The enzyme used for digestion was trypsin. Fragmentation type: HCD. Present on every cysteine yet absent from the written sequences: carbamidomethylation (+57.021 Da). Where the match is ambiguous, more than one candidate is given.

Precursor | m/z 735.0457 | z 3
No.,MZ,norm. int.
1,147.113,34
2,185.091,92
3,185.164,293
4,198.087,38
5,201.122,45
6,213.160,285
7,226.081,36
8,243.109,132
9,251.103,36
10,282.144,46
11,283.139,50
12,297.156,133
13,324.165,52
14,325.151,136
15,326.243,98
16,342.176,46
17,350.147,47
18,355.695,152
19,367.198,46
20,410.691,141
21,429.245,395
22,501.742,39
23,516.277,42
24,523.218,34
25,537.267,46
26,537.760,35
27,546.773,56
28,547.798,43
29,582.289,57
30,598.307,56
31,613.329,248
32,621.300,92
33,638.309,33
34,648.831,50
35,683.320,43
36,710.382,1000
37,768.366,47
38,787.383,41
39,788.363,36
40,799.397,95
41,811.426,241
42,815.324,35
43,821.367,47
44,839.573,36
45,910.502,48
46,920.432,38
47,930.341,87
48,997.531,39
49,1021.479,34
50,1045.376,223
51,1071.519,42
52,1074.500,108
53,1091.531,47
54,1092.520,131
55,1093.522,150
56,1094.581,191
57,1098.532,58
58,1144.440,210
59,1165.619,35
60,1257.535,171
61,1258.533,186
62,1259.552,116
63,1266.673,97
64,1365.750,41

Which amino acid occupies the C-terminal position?
Lysine, i.e. K.

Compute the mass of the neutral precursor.
Subtract 1.00728 from the m/z and multiply the result by 3: 2202.115 Da.

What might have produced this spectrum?
1) QNVFPDHVTAPSVTPPSPGQK (confidence 0.99)

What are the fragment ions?
* 147.11 = y1
* 185.09 = internal PS
* 201.12 = internal VT
* 226.08 = b2-NH3
* 243.11 = b2
* 282.14 = internal PPS
* 283.14 = internal PGQ
* 324.17 = b3-H2O
* 325.15 = b3-NH3
* 342.18 = b3
* 350.15 = internal PDH
* 355.70 = y7 2+
* 410.69 = b7-H2O 2+
* 429.25 = y4
* 516.28 = y5
* 547.80 = y11 2+
* 613.33 = y6
* 621.30 = internal PDHVTA
* 638.31 = b12-H2O 2+
* 683.32 = b6-H2O
* 710.38 = y7
* 787.38 = b15-NH3 2+
* 811.43 = y8
* 910.50 = y9
* 920.43 = b8-NH3
* 997.53 = y10
* 1021.48 = b9-NH3
* 1091.53 = b10-H2O
* 1092.52 = b10-NH3
* 1093.52 = b10-NH3 M+1
* 1094.58 = y11
* 1165.62 = y12
* 1266.67 = y13

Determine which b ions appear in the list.
b2 and b3.